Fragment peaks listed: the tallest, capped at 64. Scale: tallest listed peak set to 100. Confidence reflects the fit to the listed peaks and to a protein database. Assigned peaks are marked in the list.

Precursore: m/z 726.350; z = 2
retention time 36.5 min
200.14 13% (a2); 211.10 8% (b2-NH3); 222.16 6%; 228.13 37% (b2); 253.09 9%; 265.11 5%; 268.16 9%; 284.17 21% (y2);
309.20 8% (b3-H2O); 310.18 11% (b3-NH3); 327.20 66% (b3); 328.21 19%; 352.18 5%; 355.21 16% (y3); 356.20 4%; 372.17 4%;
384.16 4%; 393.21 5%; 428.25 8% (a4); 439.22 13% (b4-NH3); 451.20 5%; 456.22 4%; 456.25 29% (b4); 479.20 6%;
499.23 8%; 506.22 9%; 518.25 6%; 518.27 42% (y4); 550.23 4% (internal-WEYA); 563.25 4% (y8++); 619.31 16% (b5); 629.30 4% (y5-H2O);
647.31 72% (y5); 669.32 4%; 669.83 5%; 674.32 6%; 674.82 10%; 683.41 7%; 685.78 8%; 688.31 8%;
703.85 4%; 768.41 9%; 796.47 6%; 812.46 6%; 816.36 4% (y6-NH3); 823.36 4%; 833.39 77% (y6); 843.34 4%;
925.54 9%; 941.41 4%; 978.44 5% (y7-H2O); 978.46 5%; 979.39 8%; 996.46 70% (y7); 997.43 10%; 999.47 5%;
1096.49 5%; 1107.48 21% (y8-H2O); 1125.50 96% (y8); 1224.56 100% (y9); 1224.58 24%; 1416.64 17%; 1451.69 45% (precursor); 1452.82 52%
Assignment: NLVEYWEYAHK (confidence 99%)
PTMs: none
Chemical formula: C69H94N16O19
Share of listed intensity explained: 70%
Bond coverage: 8 of 10
Protein: Adenosylhomocysteinase (ahcY, Q9ABH0)
Location: 103-113
Organism: Caulobacter vibrioides
Termini: one end was not made by the enzyme
Order taken from the database: N1-L2, H10-K11

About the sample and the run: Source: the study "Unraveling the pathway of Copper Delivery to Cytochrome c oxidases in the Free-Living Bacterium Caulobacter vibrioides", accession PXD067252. The specimen is from Caulobacter vibrioides NA1000. The sample: strain: NA1000; material: whole cells. Proteins were subjected to digestion with trypsin. The measurements were made on timsTOF Pro.